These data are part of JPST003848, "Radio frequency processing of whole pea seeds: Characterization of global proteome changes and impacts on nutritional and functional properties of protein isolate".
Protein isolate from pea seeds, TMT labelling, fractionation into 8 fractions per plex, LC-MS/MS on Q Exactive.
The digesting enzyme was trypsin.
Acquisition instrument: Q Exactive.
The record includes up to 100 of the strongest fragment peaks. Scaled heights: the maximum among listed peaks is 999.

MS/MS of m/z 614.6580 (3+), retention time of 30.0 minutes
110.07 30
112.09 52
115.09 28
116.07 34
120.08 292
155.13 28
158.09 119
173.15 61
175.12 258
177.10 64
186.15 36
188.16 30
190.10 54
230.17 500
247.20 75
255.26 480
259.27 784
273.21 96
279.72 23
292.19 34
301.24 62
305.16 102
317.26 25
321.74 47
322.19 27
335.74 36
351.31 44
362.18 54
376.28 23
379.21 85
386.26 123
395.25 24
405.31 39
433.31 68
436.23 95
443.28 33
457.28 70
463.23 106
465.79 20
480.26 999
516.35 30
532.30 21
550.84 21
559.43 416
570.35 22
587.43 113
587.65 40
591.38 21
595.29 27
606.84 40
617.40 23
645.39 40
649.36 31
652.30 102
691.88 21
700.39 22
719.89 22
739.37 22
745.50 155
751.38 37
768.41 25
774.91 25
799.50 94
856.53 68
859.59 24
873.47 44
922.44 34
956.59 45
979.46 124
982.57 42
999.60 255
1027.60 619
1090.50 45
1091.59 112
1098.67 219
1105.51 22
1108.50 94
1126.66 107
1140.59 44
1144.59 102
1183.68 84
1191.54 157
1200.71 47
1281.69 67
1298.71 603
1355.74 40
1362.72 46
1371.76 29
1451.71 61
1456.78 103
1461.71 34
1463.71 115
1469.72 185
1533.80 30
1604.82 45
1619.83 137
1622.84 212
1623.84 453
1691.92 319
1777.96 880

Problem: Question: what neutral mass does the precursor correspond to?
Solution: 1840.952 Da, the result of (m/z minus 1.00728) times 3.

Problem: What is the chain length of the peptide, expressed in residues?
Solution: The peptide is 13 residues long.

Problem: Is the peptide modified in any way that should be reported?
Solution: Yes, the peptide has a TMT 6/10/11-plex tag on the N-terminus, a TMT 6/10/11-plex tag on K1 and oxidation on M2.

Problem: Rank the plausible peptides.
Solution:
* (tmt)-K(tmt)M(ox)EGGNVGDTGFR | confident

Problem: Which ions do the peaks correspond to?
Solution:
175.12	y1+
322.19	y2+
379.21	y3+
480.26	y4+
595.29	y5+
652.30	y6+
751.38	y7+
922.44	y9+
979.46	y10+
1108.50	y11+
587.43	b1+
1091.59	b6+
1362.72	b9+
158.09	y1-NH3+
305.16	y2-NH3+
362.18	y3-NH3+
463.23	y4-NH3+
1090.50	y11-H2O+
1191.54	y12-CH4SO+
799.50	b3-CH4SO+
856.53	b4-CH4SO+
1027.60	b6-CH4SO+
1126.66	b7-CH4SO+
1183.68	b8-CH4SO+
1298.71	b9-CH4SO+
1456.78	b11-CH4SO+
559.43	a1+
112.09	Imm-R-NH3
120.08	Imm-F
230.17	cleaved tag

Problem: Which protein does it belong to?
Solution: Late embryogenesis abundant protein ECP63-like domain-containing protein (KIW84_062107, A0A9D5A5D8, Pisum sativum), residues 302 to 314.